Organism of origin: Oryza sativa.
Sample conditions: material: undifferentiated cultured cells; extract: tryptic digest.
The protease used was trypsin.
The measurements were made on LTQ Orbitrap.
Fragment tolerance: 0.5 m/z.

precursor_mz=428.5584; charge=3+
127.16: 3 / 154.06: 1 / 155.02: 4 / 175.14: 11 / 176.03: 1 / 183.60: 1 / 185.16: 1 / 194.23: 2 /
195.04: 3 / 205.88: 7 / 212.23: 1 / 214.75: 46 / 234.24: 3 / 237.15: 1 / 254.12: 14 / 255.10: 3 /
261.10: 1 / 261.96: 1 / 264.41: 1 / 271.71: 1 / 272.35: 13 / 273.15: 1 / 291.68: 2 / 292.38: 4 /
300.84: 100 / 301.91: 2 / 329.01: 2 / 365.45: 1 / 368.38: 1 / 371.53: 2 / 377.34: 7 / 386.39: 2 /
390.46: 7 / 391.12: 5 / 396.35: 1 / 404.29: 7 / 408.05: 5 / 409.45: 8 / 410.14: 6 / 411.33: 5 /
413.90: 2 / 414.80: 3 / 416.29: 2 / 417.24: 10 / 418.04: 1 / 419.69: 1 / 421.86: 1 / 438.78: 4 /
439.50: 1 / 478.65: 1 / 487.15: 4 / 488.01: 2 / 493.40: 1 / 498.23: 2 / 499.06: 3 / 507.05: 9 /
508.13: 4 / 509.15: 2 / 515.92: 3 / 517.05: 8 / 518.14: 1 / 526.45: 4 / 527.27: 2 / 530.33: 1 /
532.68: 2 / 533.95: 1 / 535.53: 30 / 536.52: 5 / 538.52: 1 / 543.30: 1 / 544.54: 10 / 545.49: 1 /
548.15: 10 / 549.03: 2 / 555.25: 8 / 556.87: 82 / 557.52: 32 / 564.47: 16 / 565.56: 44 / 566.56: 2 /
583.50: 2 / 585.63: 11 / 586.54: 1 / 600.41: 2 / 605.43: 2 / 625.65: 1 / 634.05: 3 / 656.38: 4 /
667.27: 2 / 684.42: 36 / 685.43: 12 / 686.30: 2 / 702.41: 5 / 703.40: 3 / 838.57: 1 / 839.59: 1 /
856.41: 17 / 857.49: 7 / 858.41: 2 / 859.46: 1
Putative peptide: GPPRFEGDRPR
Conf.: firm
Mods: none | Chemical formula: C55H86N20O16 | Calculated monoisotopic mass: 1282.6531 Da | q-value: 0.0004
Fragment matches:
m/z 175.14: y(1)
m/z 214.75: y(3)²⁺
m/z 300.84: y(5)²⁺
m/z 438.78: y(7)²⁺
m/z 517.05: y(8)²⁺
m/z 565.56: y(9)²⁺
m/z 155.02: b(2)
m/z 684.42: b(6)
m/z 856.41: b(8)
m/z 507.05: b(9)²⁺
m/z 254.12: y(2)-H2O
m/z 272.35: y(2) or y(4)²⁺
m/z 555.25: b(5) or b(10)²⁺
m/z 685.43: b(6) M+1
m/z 857.49: b(8) M+1